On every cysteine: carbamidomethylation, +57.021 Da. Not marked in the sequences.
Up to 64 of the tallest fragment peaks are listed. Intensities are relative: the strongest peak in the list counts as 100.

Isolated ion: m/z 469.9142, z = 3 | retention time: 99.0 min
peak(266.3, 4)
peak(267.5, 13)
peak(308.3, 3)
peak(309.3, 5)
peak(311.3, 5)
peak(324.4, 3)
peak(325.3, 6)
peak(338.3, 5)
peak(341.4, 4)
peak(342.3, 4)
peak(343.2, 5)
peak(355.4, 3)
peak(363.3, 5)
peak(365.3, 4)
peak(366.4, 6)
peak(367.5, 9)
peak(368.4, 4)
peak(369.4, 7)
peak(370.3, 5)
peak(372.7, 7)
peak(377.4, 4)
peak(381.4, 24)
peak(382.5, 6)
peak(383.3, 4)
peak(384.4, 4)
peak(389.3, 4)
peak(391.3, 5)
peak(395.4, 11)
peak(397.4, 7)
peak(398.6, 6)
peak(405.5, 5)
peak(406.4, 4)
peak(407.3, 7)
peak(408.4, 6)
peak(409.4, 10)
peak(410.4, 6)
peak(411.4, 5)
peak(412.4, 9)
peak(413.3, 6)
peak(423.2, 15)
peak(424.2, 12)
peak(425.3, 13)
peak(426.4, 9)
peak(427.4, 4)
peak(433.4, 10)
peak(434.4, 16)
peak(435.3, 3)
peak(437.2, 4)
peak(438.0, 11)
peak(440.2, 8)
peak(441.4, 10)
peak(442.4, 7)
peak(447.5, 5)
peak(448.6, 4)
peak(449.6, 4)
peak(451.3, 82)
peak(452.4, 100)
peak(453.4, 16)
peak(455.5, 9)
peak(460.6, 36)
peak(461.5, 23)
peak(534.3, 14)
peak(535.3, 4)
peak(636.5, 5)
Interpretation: VPPPSDAPLPFDR, probability 90%
Molecular formula: C65H98N16O19 | Theoretical neutral mass: 1406.7194 Da | Mass error: +1.0 ppm | Cleavages seen: 4 of 12 | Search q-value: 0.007 | Protein match: Complement C1q tumor necrosis factor-related protein 5 (C1QTNF5, Q9BXJ0) | Species: Homo sapiens | Precursor neutral mass: 1406.721 Da | Residues the ladder does not order: V1-P4, S5-P8, F11-R13
Labelled peaks:
- b8(2+), 381.4
- y4, 534.3
- b9(2+), 438.0
- b4, 391.3
- y3, 437.2
- y4 isotope, 535.3

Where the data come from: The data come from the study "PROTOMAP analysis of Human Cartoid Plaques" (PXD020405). This sample is of Homo sapiens origin. Sample details: material: carotid atherosclerotic plaque tissue; clinical group: carotid atherosclerosis; method: SDS-PAGE in-gel tryptic digest, label-free LC-MS/MS; fraction: gel band 19. The protease used was trypsin. The fragmentation method was CID. Fragment tolerance: 0.5 m/z.